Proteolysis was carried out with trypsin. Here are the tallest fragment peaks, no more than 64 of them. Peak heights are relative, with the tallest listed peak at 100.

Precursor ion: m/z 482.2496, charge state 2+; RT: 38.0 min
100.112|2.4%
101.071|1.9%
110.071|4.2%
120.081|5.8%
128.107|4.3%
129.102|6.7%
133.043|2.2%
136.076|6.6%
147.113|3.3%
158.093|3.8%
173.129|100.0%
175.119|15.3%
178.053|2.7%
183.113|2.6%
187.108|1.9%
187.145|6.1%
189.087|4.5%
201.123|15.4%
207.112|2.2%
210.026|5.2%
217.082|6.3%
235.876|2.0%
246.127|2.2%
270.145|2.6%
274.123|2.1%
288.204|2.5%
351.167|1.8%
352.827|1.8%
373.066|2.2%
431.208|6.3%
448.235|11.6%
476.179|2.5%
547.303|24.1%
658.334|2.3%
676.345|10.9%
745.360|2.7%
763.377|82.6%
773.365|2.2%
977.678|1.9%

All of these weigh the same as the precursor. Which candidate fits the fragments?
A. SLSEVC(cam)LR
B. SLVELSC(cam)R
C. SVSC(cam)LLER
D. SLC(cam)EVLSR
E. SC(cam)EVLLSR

Answer: A

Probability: 0.99
Interpreted peaks: 133.043 (imm(C(cam))) | 158.093 (y1-NH3) | 173.129 (a2) | 175.119 (y1) | 183.113 (b2-H2O) | 189.087 (SE-CO internal) | 201.123 (b2) | 217.082 (SE internal) | 246.127 (C(cam)L-CO internal) | 270.145 (b3-H2O) | 274.123 (C(cam)L internal) | 288.204 (y2) | 431.208 (y3-NH3) | 448.235 (y3) | 476.179 (SEVC(cam) internal) | 547.303 (y4) | 658.334 (y5-H2O) | 676.345 (y5) | 745.360 (y6-H2O) | 763.377 (y6)